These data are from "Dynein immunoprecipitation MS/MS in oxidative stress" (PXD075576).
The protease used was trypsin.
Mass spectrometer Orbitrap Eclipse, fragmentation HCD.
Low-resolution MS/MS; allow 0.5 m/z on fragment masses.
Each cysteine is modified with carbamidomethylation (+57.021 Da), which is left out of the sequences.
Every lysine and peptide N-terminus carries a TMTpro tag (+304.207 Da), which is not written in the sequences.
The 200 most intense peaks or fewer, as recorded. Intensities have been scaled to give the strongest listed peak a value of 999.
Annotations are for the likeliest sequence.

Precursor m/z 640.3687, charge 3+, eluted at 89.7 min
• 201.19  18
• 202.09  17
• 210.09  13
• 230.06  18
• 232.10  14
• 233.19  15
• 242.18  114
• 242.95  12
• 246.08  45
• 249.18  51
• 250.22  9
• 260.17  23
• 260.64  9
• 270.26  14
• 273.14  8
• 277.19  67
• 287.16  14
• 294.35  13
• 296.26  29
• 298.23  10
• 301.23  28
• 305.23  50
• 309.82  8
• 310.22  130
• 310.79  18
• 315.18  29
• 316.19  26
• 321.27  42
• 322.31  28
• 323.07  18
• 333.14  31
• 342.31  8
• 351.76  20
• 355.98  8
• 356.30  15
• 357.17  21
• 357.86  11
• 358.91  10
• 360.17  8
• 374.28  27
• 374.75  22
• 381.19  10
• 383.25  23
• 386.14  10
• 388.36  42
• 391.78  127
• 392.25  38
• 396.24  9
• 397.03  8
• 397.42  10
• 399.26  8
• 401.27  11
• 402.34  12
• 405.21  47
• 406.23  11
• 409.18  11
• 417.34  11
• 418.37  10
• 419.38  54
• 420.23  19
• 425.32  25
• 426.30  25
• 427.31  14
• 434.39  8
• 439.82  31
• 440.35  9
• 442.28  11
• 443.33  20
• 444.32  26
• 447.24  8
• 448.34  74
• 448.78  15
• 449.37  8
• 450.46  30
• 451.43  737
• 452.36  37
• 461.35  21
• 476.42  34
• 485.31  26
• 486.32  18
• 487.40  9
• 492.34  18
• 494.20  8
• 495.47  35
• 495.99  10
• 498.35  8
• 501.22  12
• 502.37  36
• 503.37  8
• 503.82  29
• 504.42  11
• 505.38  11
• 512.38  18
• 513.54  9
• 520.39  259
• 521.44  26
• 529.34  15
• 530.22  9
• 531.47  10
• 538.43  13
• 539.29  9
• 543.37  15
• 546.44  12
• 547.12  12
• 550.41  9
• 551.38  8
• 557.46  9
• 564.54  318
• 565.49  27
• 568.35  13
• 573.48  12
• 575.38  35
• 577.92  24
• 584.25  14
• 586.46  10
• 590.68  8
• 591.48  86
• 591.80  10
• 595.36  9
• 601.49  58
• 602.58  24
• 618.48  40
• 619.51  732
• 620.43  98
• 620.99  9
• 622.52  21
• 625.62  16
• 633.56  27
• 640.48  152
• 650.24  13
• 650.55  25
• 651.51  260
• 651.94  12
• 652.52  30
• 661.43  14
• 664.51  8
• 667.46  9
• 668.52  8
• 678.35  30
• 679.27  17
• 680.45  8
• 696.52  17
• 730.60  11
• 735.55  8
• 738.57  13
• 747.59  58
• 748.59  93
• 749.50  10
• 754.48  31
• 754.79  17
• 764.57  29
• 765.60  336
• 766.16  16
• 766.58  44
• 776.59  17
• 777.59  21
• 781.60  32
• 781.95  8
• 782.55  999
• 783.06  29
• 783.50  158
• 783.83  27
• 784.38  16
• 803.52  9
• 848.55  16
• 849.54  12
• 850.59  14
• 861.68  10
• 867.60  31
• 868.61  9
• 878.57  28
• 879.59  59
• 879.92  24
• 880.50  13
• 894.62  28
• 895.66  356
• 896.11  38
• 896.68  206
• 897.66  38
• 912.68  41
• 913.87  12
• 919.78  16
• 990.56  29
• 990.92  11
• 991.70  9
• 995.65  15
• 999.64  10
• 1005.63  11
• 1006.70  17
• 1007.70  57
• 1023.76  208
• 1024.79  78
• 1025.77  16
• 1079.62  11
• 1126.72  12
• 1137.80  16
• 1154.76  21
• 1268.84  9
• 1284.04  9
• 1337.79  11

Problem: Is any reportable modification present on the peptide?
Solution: No.

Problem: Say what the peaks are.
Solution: 451.43 [y1]; 564.54 [y2]; 651.51 [y3]; 765.60 [y4]; 419.38 [b1]; 619.51 [b3]; 310.22 [b3^2]; 782.55 [b4]; 391.78 [b4^2]; 895.66 [b5]; 1023.76 [b6]; 1154.76 [b7]; 577.92 [b7^2]; 633.56 [y3-H2O]; 747.59 [y4-H2O]; 748.59 [y4-NH3]; 601.49 [b3-H2O]; 764.57 [b4-H2O]; 591.48 [a3]; 420.23 [b1 isotope]; 452.36 [y1 isotope]; 565.49 [y2 isotope]; 602.58 [b3-H2O isotope]; 620.43 [b3 isotope]; 749.50 [y4-NH3 isotope]

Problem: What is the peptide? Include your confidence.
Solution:
- NSLYLQMNSLK	confident, 99%